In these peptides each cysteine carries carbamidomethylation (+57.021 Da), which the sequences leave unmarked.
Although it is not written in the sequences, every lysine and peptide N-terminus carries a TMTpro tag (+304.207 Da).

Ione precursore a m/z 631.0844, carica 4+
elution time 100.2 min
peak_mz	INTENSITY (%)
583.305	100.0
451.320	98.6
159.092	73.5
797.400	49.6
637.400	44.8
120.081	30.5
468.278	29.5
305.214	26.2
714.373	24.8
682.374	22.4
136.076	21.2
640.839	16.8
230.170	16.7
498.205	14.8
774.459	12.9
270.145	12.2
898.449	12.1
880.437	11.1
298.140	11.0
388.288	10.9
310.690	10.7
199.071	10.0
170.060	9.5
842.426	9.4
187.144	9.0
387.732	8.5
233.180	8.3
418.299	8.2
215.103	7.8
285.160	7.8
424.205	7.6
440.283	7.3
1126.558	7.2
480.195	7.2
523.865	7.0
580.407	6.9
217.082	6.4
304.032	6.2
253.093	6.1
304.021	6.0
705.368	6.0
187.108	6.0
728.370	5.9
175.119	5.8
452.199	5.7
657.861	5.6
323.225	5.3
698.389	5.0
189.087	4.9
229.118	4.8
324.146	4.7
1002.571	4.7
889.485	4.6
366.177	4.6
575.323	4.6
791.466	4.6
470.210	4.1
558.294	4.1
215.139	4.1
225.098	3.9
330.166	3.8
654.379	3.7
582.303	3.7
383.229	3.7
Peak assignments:
| m/z | ion |
|---|---|
| 451.320 | y1 +K |
| 637.400 | y2 +W |
| 774.459 | y3 +H |
| 387.732 | y3++ |
| 889.485 | y4 +D |
| 1002.571 | y5 +L |
| 575.323 | y6++ +F |
| 468.278 | b1 +Y |
| 583.305 | b2 +D |
| 682.374 | b3 +V |
| 797.400 | b4 +D |
| 898.449 | b5 +T |
| 1126.558 | b7 +LD |
| 310.690 | y2-NH3++ |
| 880.437 | b5-H2O |
| 440.283 | a1 |
| 654.379 | a3 |
| 187.108 | internal-DV-CO |
| 187.144 | internal-TL-CO |
| 189.087 | internal-DT-CO |
| 199.071 | internal-DT-H2O |
| 215.103 | internal-DV |
| 215.139 | internal-TL |
| 217.082 | internal-DT |
| 225.098 | internal-DH-CO |
| 229.118 | internal-LD |
| 253.093 | internal-DH |
| 324.146 | internal-HW |
| 330.166 | internal-DTL |
| 366.177 | internal-LDH |
| 120.081 | immonium F |
| 136.076 | immonium Y |
| 159.092 | immonium W |
| 305.214 | tag ion |
Sequences that fit:
1. YDVDTLDM(+15.99)VFLDHWK (confidence 90%)
Formula: C104[13C]14H175N21[15N]4O33S | Monoisotopic mass: 2520.2856 Da | Intensity explained: 72% | Bond coverage: 12 of 14 | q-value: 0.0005 | From protein: Catechol O-methyltransferase (Comt, P22734) | Taxon: Rattus norvegicus

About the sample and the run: Biological source: Rattus norvegicus. Conditions of this sample: strain: Wistar (RjHan:WI), male; material: liver; fraction: 2. Cleaved with trypsin. Instrument: Q Exactive HF (fragmentation by HCD).